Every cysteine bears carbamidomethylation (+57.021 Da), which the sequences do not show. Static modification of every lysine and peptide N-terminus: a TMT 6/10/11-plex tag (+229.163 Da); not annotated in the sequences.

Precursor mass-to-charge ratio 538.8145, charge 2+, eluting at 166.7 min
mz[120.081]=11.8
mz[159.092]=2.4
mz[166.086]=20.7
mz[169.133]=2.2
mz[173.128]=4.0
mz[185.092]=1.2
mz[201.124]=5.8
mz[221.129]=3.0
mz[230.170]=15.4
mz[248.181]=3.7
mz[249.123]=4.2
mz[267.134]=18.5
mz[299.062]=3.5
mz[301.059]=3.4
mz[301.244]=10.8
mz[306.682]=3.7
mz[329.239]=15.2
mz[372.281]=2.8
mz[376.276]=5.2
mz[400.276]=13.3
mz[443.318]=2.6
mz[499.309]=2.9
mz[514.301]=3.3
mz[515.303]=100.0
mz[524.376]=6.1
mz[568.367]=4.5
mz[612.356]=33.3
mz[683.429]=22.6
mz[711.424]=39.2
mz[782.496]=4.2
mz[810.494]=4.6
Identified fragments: {"166.086": "y1 +F", "267.134": "y2 +T", "329.239": "b1 +V", "400.276": "b2 +A", "515.303": "b3 +D", "612.356": "b4 +P", "711.424": "b5 +V", "810.494": "b6 +V", "249.123": "y2-H2O", "301.244": "a1", "372.281": "a2", "683.429": "a5", "782.496": "a6", "173.128": "internal VT-CO", "201.124": "internal VT", "120.081": "immonium F", "230.170": "whole tag"}
Likeliest peptide: VADPVVTF
ID confidence: near certain, 99%
Close rivals: none found
Chemical formula: C48[13C]4H82N9[15N]O14
Calculated monoisotopic mass: 1075.6117 Da
Intensity explained: 87%
Backbone bonds with an ion: 7 of 7
Protein's organism: Homo sapiens
Neutral mass: 1075.614 Da

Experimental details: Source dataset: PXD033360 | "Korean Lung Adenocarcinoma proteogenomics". This sample is of Homo sapiens origin. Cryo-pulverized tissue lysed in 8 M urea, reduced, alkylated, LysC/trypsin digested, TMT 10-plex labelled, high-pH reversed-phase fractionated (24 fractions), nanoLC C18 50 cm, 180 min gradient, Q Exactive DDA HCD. Recorded for this sample: material: lung tissue; clinical group: never-smoker lung adenocarcinoma without EGFR or ALK alteration; extract: tryptic peptides, high-pH reversed-phase fraction, global proteome; fraction: 12. Digested with trypsin. Spectra from Q Exactive, fragmentation method HCD.